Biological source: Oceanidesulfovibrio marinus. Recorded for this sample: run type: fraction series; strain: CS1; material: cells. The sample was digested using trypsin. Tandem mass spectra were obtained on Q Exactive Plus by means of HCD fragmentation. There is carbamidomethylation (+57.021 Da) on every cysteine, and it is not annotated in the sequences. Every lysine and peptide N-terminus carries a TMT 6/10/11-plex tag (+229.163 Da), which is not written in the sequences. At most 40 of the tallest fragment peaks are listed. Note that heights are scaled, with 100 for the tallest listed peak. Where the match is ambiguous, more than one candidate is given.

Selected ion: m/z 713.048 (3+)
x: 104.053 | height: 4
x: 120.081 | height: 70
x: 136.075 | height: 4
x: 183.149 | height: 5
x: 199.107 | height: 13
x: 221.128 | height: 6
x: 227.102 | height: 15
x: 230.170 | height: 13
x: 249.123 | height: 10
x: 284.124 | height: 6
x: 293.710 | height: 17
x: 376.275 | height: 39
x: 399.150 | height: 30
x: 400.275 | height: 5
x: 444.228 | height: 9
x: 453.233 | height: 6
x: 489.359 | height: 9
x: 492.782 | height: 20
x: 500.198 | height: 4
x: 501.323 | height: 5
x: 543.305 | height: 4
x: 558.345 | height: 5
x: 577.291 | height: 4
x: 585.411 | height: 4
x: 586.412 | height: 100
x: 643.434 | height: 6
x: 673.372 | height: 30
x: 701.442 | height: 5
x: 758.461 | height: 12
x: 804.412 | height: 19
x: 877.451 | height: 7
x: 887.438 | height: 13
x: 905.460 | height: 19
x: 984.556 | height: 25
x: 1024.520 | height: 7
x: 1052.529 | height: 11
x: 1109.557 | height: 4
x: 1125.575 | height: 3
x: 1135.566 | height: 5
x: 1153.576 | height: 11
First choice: GITGN[Deamidated]MTFTPEGDPIK
Match confidence: confident, 99%
Close rivals: none found
PTMs: deamidation on N5
Chemical formula: C89[13C]8H155N19[15N]2O30S
Backbone bonds with an ion: 13 of 15
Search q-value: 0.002
Organism: Oceanidesulfovibrio marinus
Residues whose order the peaks leave open: G1-I2, P10-E11
Annotated peaks: immonium M = 104.05, immonium F = 120.08, internal-TP = 199.11, internal-TF-CO = 221.13, internal-PE = 227.10, tag ion = 230.17, internal-TF = 249.12, internal-PEG = 284.12, y3²⁺ = 293.71, y1 = 376.28, internal-PEGD = 399.15, b2 = 400.28, y2 = 489.36, y7²⁺ = 492.78, b3 = 501.32, y8²⁺ = 543.31, b4 = 558.35, y3 = 586.41, b5 = 673.37, y4 = 701.44, y5 = 758.46, b6 = 804.41, b7 = 905.46, y7 = 984.56, b8 = 1052.53, a9 = 1125.58, b9-H2O = 1135.57, b9 = 1153.58